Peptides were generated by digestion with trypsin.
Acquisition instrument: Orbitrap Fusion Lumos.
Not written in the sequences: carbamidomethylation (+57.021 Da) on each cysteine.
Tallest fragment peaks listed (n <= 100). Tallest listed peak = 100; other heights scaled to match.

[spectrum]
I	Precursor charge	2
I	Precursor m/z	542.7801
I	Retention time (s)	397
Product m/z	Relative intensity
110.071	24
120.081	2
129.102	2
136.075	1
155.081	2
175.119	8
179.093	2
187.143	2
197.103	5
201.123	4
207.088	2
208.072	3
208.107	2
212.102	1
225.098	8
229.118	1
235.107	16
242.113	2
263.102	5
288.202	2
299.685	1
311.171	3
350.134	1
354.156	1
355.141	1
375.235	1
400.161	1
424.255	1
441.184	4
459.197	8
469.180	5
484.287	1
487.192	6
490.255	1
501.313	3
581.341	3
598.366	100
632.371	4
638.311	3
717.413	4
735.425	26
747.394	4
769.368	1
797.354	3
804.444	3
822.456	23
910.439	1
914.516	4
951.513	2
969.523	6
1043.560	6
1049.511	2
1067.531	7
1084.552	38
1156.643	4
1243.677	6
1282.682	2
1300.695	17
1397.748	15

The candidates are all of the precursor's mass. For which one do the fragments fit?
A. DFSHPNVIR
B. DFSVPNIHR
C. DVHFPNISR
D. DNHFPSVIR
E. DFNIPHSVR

A fits best.

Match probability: 99%
Peak identities: 110.071 -> H immonium | 120.081 -> F immonium | 175.119 -> y1 | 197.103 -> internal-SH-CO | 207.088 -> internal-SH-H2O | 212.102 -> internal-PN | 225.098 -> internal-SH | 235.107 -> a2 | 263.102 -> b2 | 288.202 -> y2 | 299.685 -> y5²⁺ | 311.171 -> internal-PNV | 350.134 -> b3 | 424.255 -> internal-PNVI | 459.197 -> a4 | 469.180 -> b4-H2O | 484.287 -> y4-NH3 | 487.192 -> b4 | 501.313 -> y4 | 581.341 -> y5-NH3 | 598.366 -> y5 | 735.425 -> y6 | 797.354 -> b7 | 804.444 -> y7-H2O | 822.456 -> y7 | 910.439 -> b8 | 951.513 -> y8-H2O | 969.523 -> y8 | 1084.552 -> p